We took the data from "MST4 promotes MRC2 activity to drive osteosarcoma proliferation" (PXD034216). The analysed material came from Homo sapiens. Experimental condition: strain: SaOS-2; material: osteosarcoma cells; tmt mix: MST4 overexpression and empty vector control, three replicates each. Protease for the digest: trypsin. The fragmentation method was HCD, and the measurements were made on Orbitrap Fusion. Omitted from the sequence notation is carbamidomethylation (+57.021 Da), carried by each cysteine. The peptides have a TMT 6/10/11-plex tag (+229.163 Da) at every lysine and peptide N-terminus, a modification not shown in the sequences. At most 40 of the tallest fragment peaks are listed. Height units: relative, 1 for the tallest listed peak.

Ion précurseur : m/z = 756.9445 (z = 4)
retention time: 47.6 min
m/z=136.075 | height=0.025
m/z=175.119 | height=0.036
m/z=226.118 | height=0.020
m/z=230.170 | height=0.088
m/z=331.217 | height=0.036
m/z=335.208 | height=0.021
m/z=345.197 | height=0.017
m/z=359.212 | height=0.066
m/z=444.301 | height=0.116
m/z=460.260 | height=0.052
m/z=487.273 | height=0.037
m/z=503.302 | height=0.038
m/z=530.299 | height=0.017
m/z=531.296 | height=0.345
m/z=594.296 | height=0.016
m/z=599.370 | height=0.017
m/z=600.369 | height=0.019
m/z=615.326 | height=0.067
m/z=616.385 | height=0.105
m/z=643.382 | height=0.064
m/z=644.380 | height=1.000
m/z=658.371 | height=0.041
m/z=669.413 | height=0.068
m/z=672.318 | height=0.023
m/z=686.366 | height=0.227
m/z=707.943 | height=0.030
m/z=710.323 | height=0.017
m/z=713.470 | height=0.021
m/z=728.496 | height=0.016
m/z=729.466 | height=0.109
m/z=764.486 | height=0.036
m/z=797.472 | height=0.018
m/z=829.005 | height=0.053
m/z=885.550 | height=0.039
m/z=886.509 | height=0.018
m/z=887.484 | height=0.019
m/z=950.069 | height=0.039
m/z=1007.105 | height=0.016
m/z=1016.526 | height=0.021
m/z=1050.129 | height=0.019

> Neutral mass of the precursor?
M = (m/z − 1.00728) × 4 = 3023.749 Da.

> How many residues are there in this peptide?
20 residues.

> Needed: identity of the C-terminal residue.
Arginine (R)

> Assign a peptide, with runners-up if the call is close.
TLPQQESLEIELAEEKPVKR
Confidence: 0.99

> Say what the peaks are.
175.119 = y1 +R; 728.496 = y4 +PVK; 707.943 = y8 2+; 764.486 = y9 2+ +L; 829.005 = y10 2+ +E; 885.550 = y11 2+ +I; 950.069 = y12 2+ +E; 1050.129 = y14 2+ +SL; 331.217 = b1 +T; 444.301 = b2 +L; 669.413 = b4 +PQ; 797.472 = b5 +Q; 230.170 = whole tag

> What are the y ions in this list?
y1, y4, y8, y9, y10, y11, y12 and y14.

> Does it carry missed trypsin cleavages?
Cleavage was missed after K19, for a total of 1.